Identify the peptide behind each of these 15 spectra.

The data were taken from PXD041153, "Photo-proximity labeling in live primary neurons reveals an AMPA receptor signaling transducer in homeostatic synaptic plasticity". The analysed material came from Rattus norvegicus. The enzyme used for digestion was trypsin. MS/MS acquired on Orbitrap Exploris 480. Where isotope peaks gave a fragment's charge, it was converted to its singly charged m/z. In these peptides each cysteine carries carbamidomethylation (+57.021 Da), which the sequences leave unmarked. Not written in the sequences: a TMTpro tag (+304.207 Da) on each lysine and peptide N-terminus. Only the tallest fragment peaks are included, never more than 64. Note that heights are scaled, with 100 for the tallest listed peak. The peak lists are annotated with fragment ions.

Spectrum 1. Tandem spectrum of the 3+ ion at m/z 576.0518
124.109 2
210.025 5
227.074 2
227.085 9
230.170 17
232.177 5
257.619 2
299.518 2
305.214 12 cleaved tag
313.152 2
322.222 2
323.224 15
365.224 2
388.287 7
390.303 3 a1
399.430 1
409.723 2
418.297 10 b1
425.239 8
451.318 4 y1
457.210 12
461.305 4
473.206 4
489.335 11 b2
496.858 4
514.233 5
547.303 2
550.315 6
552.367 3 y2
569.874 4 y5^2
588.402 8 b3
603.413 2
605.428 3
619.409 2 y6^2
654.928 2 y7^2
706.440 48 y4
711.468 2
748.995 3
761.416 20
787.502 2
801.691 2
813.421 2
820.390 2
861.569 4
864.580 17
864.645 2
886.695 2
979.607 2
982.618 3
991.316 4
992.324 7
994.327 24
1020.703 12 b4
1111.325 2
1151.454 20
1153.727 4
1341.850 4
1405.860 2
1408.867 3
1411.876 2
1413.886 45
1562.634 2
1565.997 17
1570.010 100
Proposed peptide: LAVKPGTK
Conf.: 0.99

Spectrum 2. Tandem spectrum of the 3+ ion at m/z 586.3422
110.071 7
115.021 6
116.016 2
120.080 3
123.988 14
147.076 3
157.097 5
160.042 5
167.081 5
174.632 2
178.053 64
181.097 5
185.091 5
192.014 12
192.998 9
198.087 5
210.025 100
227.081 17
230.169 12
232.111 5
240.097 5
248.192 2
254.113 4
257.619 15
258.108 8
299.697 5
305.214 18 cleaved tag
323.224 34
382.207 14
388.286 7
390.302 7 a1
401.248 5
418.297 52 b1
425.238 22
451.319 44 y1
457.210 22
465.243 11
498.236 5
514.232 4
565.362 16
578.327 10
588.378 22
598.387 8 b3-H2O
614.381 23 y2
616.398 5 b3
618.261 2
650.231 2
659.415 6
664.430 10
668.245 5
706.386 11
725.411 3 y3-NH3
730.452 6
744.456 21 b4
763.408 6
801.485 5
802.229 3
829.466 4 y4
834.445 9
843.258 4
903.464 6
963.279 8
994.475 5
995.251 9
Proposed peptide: IPTQPSSQYK
Conf.: 0.99

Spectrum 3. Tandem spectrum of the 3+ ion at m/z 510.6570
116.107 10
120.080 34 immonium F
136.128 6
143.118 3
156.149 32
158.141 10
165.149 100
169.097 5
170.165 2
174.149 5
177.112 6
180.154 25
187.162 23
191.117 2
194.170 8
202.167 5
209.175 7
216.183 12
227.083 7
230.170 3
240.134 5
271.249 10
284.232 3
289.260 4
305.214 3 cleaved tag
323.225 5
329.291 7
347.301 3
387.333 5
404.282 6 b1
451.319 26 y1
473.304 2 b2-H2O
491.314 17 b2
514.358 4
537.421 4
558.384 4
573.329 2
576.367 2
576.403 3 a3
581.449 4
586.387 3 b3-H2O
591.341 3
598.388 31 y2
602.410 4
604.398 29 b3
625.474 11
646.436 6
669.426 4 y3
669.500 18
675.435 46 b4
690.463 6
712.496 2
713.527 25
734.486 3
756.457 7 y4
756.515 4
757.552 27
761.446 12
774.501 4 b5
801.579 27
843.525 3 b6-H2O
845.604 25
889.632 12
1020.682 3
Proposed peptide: VSLAVSAFK
Conf.: 0.99

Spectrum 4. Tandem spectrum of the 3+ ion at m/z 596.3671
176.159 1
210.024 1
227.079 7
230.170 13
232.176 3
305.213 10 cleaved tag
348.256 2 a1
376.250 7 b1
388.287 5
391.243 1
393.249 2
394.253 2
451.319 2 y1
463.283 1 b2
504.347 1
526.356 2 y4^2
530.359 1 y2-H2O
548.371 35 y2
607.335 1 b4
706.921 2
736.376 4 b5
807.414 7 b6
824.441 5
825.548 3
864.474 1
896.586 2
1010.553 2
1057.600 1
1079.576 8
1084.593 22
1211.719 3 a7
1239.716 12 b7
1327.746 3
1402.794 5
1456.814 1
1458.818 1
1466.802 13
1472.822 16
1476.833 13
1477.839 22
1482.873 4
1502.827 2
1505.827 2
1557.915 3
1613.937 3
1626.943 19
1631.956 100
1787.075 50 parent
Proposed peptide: ASSGEAKPK
Conf.: 0.99

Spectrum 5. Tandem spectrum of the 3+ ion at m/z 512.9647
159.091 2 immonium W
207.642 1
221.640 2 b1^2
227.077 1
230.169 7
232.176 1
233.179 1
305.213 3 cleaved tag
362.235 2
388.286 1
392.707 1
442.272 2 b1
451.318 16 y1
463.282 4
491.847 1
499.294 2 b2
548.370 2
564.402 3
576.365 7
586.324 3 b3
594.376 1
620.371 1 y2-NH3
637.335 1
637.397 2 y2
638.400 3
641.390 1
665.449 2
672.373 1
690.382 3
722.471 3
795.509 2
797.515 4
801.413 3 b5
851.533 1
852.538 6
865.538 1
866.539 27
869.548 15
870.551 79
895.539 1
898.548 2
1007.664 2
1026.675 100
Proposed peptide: HGSSQVWK
Conf.: 0.90

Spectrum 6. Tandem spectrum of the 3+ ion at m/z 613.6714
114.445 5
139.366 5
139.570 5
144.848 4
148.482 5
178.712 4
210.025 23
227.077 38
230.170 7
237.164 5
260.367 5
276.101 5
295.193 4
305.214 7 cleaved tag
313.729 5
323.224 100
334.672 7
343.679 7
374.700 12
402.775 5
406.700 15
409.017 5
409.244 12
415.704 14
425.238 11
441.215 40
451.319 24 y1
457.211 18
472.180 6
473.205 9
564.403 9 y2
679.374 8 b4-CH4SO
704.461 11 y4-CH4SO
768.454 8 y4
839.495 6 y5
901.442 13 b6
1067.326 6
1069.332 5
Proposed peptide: FSM(ox)GSAVAGM(ox)LK
Conf.: 0.90

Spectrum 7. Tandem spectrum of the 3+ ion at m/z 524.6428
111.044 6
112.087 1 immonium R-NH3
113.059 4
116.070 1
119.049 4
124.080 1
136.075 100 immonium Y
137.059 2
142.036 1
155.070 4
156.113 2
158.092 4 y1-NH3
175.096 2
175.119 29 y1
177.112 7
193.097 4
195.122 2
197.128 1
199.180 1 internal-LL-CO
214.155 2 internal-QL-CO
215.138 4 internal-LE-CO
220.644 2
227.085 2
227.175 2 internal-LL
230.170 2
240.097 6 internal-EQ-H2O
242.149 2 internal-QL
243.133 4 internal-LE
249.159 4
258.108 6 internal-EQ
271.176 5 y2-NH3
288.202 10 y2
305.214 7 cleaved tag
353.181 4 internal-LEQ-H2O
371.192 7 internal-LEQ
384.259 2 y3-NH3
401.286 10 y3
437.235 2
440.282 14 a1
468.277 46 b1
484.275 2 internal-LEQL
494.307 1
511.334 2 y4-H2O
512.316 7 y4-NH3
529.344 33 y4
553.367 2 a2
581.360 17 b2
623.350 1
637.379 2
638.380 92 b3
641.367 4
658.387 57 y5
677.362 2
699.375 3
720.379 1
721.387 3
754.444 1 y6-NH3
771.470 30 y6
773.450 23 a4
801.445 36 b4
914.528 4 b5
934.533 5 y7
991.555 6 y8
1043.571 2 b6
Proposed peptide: YLGYLEQLLR
Conf.: 0.99

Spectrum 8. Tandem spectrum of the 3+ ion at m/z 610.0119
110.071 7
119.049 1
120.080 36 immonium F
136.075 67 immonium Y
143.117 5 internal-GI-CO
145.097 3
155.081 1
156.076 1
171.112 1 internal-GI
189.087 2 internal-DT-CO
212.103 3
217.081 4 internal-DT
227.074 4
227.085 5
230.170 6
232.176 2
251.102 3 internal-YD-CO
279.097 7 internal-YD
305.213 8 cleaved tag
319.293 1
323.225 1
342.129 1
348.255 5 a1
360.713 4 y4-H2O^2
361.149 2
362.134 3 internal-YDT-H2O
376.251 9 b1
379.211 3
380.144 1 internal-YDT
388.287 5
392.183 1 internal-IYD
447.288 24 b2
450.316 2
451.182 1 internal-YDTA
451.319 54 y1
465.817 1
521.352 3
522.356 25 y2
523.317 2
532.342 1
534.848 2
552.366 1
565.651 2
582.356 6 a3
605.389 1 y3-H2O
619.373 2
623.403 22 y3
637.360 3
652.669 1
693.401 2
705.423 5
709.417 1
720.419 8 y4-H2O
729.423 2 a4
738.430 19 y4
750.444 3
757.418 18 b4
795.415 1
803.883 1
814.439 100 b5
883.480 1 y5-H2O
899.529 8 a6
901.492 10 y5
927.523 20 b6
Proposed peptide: AAYFGIYDTAK
Conf.: 0.99

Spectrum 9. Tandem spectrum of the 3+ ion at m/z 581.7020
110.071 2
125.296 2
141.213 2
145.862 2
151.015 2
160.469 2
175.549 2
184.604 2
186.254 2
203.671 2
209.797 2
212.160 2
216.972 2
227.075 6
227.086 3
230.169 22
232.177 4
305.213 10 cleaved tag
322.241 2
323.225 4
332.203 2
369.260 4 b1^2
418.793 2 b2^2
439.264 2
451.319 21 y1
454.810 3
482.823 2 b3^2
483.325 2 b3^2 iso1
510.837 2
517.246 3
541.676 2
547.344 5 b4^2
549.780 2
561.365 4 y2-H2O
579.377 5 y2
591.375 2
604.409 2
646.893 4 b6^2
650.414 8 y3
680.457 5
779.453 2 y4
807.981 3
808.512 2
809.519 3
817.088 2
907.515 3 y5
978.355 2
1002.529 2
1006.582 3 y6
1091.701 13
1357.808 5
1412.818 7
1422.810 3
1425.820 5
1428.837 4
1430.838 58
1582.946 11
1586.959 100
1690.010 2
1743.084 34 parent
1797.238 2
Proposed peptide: KVQEAQK
Conf.: 0.90

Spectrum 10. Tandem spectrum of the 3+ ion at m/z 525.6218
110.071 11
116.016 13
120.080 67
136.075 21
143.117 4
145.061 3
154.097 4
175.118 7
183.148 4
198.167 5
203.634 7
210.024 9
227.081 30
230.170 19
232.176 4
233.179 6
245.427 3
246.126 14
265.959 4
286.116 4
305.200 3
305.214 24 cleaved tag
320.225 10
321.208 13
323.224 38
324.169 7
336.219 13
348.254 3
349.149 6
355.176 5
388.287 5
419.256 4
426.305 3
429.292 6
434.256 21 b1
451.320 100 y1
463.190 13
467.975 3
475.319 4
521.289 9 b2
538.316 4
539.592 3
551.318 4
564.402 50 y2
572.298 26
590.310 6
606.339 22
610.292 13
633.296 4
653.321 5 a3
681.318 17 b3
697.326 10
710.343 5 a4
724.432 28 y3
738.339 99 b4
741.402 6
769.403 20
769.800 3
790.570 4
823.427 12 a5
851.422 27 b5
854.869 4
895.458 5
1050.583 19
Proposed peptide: ESCGLCLK
Conf.: 0.99

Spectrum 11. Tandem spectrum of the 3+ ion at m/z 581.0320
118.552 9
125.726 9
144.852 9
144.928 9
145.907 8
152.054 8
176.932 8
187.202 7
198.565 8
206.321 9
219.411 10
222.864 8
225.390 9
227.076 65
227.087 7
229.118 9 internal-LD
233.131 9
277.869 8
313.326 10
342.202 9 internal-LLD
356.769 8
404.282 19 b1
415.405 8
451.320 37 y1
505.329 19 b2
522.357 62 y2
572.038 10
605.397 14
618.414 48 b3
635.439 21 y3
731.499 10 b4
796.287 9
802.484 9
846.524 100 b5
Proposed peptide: VTLLDIM(ox)IAK
Conf.: 0.99

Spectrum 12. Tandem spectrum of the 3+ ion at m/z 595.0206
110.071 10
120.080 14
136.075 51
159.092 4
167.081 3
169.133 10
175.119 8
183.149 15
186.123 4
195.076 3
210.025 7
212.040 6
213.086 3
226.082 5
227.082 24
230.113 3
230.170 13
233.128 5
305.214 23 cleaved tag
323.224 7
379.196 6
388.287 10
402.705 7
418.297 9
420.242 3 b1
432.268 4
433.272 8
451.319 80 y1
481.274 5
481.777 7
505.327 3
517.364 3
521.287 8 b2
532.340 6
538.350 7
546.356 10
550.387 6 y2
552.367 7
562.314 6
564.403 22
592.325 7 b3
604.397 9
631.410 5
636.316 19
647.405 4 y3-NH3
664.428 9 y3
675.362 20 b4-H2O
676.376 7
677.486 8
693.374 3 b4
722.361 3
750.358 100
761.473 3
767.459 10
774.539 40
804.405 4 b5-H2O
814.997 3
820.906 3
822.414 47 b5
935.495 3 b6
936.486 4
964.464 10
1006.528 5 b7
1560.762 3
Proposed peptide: DTATEIAINVK
Conf.: 0.99

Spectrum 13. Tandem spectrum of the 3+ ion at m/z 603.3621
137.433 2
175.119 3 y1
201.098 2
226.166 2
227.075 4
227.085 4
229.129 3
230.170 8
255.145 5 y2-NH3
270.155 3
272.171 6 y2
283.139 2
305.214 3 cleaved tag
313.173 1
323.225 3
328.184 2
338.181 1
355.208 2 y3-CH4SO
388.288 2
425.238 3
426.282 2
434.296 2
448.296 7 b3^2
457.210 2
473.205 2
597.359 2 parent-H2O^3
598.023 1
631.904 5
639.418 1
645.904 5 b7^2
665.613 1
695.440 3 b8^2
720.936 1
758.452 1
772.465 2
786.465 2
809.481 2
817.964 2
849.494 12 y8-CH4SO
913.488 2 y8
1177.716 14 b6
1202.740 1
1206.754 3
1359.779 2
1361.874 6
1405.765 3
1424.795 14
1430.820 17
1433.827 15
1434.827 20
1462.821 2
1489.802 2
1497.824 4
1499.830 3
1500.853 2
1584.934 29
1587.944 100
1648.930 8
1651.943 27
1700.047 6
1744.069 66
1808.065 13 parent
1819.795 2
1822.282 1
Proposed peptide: GKTPGQIVM(ox)PR
Conf.: 0.90

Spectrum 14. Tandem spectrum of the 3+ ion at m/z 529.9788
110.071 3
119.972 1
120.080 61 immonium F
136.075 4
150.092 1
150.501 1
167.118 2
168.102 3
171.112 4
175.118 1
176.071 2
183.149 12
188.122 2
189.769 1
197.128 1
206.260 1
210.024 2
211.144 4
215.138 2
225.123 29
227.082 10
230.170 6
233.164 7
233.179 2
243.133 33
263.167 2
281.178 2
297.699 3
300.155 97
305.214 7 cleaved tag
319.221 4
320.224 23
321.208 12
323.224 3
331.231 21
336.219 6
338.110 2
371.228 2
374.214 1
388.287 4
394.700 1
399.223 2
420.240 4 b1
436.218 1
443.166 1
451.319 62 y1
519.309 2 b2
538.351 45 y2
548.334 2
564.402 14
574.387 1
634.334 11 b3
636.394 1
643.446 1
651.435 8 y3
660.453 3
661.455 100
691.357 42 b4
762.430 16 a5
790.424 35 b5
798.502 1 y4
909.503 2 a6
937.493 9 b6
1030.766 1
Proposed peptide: DVDGVFLSK
Conf.: 0.99

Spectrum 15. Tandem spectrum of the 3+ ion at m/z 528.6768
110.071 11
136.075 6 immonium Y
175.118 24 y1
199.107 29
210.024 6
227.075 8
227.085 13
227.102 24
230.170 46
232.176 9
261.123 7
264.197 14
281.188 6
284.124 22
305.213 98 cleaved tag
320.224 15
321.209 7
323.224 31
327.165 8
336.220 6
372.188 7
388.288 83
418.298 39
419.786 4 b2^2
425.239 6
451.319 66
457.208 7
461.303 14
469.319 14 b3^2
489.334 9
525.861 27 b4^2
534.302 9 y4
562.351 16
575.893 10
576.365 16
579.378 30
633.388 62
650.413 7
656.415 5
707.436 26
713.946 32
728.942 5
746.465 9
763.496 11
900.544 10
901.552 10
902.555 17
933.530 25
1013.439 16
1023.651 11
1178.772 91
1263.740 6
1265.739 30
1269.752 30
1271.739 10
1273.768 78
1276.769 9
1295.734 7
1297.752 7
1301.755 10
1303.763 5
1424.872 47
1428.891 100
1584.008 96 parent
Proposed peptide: TKVIPYVR
Conf.: 0.90